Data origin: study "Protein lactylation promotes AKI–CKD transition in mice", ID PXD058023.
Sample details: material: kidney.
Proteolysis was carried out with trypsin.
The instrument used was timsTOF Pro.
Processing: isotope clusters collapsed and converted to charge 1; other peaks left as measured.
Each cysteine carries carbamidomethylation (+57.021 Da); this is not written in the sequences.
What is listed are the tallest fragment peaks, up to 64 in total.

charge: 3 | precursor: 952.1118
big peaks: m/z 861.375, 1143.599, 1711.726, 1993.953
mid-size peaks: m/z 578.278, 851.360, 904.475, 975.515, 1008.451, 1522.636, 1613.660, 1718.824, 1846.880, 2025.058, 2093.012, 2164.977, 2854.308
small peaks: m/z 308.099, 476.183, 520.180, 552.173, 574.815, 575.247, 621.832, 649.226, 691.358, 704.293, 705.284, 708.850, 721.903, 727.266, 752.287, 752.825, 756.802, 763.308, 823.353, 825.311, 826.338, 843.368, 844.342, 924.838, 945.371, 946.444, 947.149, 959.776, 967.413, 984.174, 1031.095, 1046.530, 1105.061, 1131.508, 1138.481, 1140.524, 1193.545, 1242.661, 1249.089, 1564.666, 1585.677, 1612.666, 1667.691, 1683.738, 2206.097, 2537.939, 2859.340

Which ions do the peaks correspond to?
578.278 -> y5, 691.358 -> y6 +L, 904.475 -> y8 +NV, 975.515 -> y9 +A, 1046.530 -> y10 +A, 1143.599 -> y11 +P, 1242.661 -> y12 +V, 621.832 -> y12²⁺, 721.903 -> y13²⁺ +K(lac), 1846.880 -> y16 +EDC, 1993.953 -> y17 +F, 2093.012 -> y18 +V, 2206.097 -> y19 +L, 520.180 -> b5, 649.226 -> b6 +E, 861.375 -> b8 +LV, 1008.451 -> b9 +F, 1612.666 -> b13, 1711.726 -> b14 +V, 843.368 -> b8-H2O, 844.342 -> b8-NH3, 967.413 -> b17-NH3²⁺, 1683.738 -> a14, 946.444 -> prec-NH3³⁺, 2854.308 -> prec, 476.183 -> internal DCK(lac), 552.173 -> internal FEDC, 575.247 -> internal DCK(lac)V

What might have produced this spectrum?
GSNTCELVFEDCK(lac)VPAANVLSQESK
Assignment confidence: 90%
Lower-ranked matches: nothing close

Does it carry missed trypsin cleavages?
No missed cleavages.